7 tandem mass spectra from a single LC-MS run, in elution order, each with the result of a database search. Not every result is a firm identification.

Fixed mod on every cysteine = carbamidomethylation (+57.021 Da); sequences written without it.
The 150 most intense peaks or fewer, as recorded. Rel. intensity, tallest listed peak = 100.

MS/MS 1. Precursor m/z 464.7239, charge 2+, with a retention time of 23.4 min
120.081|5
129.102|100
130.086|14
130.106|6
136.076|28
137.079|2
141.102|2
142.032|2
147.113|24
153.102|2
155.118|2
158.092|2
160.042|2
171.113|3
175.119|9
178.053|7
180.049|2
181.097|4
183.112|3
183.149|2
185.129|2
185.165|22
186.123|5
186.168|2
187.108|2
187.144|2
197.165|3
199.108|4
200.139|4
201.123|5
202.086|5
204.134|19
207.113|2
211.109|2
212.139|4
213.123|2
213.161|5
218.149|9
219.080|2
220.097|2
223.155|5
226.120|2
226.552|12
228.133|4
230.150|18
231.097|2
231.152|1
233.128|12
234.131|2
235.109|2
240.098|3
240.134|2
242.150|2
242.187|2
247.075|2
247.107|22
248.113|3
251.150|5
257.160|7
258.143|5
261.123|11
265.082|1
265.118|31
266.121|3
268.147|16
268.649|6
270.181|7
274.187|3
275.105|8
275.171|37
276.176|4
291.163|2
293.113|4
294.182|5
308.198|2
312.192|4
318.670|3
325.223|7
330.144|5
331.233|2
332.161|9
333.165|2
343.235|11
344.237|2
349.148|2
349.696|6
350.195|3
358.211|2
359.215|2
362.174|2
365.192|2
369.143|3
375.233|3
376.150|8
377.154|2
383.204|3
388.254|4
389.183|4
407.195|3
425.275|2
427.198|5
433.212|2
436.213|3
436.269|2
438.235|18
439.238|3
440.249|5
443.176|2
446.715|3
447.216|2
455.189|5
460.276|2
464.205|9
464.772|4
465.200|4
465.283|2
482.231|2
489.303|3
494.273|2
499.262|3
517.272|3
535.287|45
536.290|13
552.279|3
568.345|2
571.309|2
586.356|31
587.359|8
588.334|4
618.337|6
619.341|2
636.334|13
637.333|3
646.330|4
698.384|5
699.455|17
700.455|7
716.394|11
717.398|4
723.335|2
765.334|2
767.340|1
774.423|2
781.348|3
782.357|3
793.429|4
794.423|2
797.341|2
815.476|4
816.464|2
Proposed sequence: EYTPYAGK (strong, 95%)
Precursor error: -0.6 ppm; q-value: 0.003; From protein: AICAR transformylase/IMP cyclohydrolase PurH (Ferpe_1967, H9UES2); Residues: 161-168; Order not fixed by the main ion series: E1-Y2
Labelled peaks:
ion	m/z
y1-H2O	129.102
y1-NH3	130.086
y1-H2O isotope	130.106
imm Y	136.076
imm Y isotope	137.079
y1	147.113
y2-H2O	186.123
y2-NH3	187.108
y2	204.134
y4-NH3^2	211.109
y3-H2O	257.160
y3-NH3	258.143
a2	265.118
a2 isotope	266.121
y5^2	268.147
y5^2 isotope	268.649
b2-H2O	275.105
y3	275.171
y3 isotope	276.176
b2	293.113
y6^2	318.670
int PYA	332.161
int PYA isotope	333.165
b3-H2O	376.150
b3-H2O isotope	377.154
int PYAG	389.183
y4	438.235
y4 isotope	439.238
y5	535.287
y5 isotope	536.290
y6	636.334
y6 isotope	637.333

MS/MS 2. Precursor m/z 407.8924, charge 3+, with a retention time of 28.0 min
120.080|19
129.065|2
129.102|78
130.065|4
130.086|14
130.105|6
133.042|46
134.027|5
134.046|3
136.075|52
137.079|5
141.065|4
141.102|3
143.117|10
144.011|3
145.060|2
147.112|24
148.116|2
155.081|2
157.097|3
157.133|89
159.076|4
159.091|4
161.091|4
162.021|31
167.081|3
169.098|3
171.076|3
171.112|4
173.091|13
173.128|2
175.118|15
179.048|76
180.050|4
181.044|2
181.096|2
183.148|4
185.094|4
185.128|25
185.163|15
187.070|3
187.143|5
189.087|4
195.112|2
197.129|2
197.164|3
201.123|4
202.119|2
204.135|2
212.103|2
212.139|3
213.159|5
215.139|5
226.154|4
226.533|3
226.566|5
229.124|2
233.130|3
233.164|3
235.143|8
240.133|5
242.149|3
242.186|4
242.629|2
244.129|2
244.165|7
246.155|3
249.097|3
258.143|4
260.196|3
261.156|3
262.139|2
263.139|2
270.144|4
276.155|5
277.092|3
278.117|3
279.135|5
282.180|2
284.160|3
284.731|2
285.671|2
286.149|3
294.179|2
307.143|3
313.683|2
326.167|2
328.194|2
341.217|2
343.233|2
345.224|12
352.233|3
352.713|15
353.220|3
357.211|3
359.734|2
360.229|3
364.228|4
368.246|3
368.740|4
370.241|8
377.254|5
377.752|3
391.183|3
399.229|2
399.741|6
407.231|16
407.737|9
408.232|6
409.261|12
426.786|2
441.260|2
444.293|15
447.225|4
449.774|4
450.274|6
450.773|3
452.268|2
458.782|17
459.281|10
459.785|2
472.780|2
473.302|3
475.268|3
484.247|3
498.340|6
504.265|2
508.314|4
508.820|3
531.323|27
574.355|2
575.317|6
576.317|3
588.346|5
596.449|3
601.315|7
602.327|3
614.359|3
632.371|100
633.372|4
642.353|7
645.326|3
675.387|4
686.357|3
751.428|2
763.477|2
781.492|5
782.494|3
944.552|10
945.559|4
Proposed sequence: not identified

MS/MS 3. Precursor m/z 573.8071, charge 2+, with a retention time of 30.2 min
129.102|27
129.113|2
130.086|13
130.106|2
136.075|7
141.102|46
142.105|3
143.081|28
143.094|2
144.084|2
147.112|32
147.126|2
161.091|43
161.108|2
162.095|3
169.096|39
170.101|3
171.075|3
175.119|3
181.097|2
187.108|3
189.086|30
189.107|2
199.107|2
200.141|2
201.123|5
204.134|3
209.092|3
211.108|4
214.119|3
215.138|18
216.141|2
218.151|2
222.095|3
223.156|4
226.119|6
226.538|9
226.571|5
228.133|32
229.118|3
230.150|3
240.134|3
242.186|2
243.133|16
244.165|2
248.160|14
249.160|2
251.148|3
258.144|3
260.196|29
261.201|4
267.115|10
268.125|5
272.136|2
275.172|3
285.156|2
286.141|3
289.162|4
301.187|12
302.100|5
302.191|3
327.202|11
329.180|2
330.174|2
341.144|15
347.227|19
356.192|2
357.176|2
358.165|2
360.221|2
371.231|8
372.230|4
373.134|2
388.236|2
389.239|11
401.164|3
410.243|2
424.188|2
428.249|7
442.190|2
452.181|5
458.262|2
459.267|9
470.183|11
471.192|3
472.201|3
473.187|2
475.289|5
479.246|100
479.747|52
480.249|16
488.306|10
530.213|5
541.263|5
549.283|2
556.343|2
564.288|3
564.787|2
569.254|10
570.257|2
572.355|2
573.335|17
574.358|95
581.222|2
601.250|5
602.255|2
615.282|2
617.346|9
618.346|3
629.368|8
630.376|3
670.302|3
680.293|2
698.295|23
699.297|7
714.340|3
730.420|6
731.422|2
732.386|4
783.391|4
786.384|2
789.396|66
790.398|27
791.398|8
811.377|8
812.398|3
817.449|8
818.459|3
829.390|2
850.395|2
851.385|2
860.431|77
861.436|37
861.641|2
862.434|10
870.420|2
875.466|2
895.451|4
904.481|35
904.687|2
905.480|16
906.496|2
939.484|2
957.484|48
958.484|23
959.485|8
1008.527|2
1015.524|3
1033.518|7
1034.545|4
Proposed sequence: not identified

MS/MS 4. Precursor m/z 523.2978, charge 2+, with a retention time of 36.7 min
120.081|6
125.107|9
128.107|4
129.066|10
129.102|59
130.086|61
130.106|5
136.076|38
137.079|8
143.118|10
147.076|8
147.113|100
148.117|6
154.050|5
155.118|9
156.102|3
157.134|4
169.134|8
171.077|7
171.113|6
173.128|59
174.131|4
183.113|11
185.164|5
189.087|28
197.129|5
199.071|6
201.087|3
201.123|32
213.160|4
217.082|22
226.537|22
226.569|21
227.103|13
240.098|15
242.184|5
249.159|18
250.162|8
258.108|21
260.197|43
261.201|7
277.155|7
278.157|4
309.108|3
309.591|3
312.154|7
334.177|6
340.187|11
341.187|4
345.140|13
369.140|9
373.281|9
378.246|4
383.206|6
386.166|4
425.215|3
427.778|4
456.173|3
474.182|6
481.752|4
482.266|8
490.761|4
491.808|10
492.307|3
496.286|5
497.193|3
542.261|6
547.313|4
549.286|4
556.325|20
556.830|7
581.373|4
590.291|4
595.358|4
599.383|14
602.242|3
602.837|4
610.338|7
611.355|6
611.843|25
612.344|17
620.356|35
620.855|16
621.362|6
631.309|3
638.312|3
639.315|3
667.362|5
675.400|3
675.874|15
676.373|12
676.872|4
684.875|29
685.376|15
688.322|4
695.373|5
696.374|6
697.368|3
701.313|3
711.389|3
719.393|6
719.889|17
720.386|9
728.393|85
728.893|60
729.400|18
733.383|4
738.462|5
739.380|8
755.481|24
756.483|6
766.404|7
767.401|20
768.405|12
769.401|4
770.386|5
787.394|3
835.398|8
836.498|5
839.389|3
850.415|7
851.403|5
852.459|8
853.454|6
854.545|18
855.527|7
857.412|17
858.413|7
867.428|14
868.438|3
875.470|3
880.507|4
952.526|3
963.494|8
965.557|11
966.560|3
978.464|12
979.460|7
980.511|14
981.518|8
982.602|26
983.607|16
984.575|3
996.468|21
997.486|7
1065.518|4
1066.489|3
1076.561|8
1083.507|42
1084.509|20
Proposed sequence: unknown

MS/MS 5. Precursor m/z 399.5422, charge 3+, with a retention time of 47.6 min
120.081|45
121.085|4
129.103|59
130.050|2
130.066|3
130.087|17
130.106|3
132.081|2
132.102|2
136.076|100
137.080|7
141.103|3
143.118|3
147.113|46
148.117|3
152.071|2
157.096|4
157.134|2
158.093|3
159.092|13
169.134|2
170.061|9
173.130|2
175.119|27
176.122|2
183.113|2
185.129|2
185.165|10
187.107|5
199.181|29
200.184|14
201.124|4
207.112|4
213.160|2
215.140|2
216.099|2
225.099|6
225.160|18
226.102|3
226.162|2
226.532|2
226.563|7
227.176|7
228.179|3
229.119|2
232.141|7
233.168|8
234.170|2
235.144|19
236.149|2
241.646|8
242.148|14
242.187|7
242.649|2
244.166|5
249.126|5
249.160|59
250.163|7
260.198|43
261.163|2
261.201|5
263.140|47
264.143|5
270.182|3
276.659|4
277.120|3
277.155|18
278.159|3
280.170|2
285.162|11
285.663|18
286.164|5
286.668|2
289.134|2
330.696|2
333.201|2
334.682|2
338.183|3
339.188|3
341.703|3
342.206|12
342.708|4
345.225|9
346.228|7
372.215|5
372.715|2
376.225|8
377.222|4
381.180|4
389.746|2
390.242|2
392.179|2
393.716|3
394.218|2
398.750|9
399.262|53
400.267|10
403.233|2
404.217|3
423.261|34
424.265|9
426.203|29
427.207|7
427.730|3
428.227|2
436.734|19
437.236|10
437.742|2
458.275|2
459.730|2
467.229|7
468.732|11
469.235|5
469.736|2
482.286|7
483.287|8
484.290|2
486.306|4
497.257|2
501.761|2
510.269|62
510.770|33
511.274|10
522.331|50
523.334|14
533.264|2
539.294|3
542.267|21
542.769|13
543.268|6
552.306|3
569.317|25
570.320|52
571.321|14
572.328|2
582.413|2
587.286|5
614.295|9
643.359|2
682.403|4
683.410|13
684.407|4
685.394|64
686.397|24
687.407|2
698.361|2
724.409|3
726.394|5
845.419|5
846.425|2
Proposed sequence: IFEM[Oxidation]TRLDR (very weak, 35%)
Labelled peaks:
ion	m/z
imm F	120.081
imm F isotope	121.085
y1-NH3	158.093
y1	175.119
y1 isotope	176.122
a2	233.168
a2 isotope	234.170
b2	261.163
y4^2	280.170
y5^2	330.696
y6-CH4SO^2	372.215
y6-CH4SO^2 isotope	372.715
y3	403.233
y6^2	404.217
y7-CH4SO^2	436.734
y7-CH4SO^2 isotope	437.236
y7-CH4SO^2 2nd isotope	437.742
y7-H2O^2	459.730
y7^2	468.732
y7^2 isotope	469.235
y7^2 2nd isotope	469.736
y8-CH4SO^2	510.269
y8-CH4SO^2 isotope	510.770
y8-CH4SO^2 2nd isotope	511.274
y8-H2O^2	533.264
y8^2	542.267
y8^2 isotope	542.769
y8^2 2nd isotope	543.268
y5-NH3	643.359

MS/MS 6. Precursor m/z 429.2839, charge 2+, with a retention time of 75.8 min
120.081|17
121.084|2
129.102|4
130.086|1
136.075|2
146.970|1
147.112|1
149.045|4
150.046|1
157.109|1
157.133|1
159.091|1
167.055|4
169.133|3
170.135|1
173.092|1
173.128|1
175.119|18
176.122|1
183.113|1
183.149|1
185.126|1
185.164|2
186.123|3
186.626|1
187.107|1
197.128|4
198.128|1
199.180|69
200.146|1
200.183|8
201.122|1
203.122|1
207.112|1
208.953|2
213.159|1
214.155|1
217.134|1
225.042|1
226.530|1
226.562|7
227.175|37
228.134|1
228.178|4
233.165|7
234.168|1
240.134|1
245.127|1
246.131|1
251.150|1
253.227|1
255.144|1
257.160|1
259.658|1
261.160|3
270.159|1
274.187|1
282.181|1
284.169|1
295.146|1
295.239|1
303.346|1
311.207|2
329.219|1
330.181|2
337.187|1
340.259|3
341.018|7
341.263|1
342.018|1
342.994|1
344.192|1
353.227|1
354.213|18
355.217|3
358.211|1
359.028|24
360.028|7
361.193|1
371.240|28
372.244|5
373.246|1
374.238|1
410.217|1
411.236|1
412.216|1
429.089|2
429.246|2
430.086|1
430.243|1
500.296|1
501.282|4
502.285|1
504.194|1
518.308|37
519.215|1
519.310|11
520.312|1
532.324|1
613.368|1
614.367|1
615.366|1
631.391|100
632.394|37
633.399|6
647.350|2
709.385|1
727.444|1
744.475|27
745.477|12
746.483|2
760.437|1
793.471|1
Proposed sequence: ILLFPVR (strong, 90%)
Precursor error: -0.2 ppm; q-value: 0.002; From protein: CRISPR-associated protein, Cmr4 family (Ferpe_1534, H9UDK9); Residues: 92-98; Order not fixed by the main ion series: none
Labelled peaks:
ion	m/z
imm F	120.081
imm F isotope	121.084
y1-H2O	157.109
int PV-CO	169.133
int PV-CO isotope	170.135
y1	175.119
y1 isotope	176.122
int PV	197.128
a2	199.180
a2 isotope	200.183
int FP-CO	217.134
b2	227.175
b2 isotope	228.178
int LF-CO	233.165
int LF-CO isotope	234.168
int FP	245.127
y2-NH3	257.160
y4^2	259.658
int LF	261.160
y2	274.187
b3	340.259
b3 isotope	341.263
y3-H2O	353.227
y3-NH3	354.213
y3-NH3 isotope	355.217
int LFP	358.211
y3	371.240
y3 isotope	372.244
y3 2nd isotope	373.246
y4-H2O	500.296
y4-NH3	501.282
y4-NH3 isotope	502.285
y4	518.308
y4 isotope	519.310
y4 2nd isotope	520.312
y5-NH3	614.367
y5-NH3 isotope	615.366
y5	631.391
y5 isotope	632.394
y5 2nd isotope	633.399
y6-NH3	727.444
y6	744.475
y6 isotope	745.477
y6 2nd isotope	746.483

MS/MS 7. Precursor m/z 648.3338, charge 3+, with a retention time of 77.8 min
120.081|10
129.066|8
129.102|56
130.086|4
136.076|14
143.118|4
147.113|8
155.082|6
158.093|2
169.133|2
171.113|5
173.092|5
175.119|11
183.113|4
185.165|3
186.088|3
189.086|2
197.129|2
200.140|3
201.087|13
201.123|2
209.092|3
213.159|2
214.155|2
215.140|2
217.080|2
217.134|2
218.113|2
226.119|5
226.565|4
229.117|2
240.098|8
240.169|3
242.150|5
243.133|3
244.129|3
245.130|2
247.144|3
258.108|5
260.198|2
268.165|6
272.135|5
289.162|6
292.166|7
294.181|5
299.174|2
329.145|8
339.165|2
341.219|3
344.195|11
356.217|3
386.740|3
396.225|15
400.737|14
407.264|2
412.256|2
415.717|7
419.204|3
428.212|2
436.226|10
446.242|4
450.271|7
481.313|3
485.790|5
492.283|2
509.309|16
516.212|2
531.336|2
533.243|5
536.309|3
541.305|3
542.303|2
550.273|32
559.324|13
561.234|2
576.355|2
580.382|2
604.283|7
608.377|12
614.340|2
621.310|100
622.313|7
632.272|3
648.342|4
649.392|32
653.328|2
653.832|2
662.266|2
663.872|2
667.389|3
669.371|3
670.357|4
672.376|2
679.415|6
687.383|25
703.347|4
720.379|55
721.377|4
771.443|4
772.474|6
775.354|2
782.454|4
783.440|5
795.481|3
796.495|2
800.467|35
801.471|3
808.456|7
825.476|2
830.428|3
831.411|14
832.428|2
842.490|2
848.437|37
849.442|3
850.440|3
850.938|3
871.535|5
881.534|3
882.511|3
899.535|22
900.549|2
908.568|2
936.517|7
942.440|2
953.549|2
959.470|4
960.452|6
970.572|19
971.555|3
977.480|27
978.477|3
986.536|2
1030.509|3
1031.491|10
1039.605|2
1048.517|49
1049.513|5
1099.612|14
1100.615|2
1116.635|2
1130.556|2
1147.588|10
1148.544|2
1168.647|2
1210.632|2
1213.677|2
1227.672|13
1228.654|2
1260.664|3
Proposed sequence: DKSESDIEMIKLYMLK (weak, 50%)
Labelled peaks:
ion	m/z
y1-H2O	129.102
y1-NH3	130.086
imm Y	136.076
y1	147.113
b2-H2O	226.119
b2	244.129
y2	260.198
b6	662.266
y5	667.389
b7	775.354
y6	795.481
y7	908.568
y8	1039.605
y9	1168.647

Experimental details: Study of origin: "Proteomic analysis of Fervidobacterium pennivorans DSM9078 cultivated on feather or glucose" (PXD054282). Organism: Fervidobacterium pennivorans DSM 9078. The proteins were cleaved with trypsin. Instrument for these spectra: Orbitrap Exploris 480.